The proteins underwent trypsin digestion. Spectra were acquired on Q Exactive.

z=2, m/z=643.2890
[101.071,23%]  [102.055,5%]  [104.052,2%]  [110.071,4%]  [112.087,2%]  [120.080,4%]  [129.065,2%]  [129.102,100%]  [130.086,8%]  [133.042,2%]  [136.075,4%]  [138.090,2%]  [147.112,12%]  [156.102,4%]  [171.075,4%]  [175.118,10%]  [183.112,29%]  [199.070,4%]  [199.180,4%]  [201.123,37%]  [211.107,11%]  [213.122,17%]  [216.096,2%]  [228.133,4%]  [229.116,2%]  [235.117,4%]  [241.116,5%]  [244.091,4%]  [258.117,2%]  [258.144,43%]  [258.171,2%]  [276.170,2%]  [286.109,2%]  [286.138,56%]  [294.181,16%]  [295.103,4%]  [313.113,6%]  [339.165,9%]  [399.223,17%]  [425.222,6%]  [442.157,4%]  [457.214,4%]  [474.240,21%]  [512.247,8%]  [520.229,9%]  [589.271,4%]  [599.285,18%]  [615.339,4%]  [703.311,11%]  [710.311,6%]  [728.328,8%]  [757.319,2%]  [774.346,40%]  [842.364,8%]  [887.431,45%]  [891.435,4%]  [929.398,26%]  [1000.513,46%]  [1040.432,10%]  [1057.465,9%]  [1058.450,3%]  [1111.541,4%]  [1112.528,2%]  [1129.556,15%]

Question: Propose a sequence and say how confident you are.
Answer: EVQSNESSMFK (prob. 0.99)

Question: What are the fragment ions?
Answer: 129.102: y1-H2O+ | 201.123: a2+ | 929.398: y8+ | 101.071: imm. Q | 599.285: y5+ | 294.181: y2+ | 147.112: y1+ | 211.107: b2-H2O+ | 1040.432: y9-NH3+ | 339.165: b3-H2O+ | 520.229: y9-H2O++ | 1057.465: y9+ | 512.247: y4+ | 728.328: y6+ | 130.086: y1-NH3+ | 842.364: y7+ | 425.222: y3+ | 710.311: y6-H2O+ | 102.055: a1+ | 120.080: imm. F | 229.116: b2+ | 104.052: imm. M | 276.170: y2-H2O+